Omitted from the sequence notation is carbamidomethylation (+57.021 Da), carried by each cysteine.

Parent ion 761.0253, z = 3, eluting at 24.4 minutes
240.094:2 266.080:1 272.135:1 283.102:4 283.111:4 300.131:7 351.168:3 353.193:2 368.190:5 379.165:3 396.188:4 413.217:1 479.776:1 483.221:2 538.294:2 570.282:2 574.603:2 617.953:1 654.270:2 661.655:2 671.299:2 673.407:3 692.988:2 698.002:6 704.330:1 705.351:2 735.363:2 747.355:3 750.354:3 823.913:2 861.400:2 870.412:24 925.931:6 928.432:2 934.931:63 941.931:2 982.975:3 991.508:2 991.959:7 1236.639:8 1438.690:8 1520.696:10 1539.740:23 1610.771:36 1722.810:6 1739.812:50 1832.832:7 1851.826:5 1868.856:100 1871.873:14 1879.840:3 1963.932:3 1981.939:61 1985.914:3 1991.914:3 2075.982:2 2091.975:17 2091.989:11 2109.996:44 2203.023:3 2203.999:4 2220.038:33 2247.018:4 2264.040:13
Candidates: {"(carb)-QQIEEATSDYDREKLQER": "more likely than not"}
Labelled peaks:
ion	m/z
a2	272.135
b2-17	283.102
b2	300.131
b3-17	396.188
b3	413.217
y7(2+)	479.776
b5-17	654.270
b5	671.299
y5	673.407
y14-18(2+)	861.400
y14(2+)	870.412
y15-18(2+)	925.931
y15(2+)	934.931
y16-17(2+)	982.975
y9	1236.639
y11	1438.690
y12	1539.740
y13	1610.771
y14-17	1722.810
y14	1739.812
b15-17	1832.832
y15-17	1851.826
y15	1868.856
y16-18	1963.932
y16	1981.939
y17-18	2091.989
y17	2109.996

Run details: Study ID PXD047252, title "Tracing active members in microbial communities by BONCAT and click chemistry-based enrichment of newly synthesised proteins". Species listed for the study: Saccharomyces cerevisiae and Escherichia coli str. K-12 substr. W3110. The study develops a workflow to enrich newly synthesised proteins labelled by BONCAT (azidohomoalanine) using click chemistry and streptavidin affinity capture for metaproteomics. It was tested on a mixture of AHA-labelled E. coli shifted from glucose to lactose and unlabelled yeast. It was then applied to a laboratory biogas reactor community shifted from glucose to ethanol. The sample: extract: newly synthesised protein eluate (amino acid-blocked streptavidin beads). For digestion, trypsin was used. The spectra were recorded on Bruker Daltonics timsTOF series.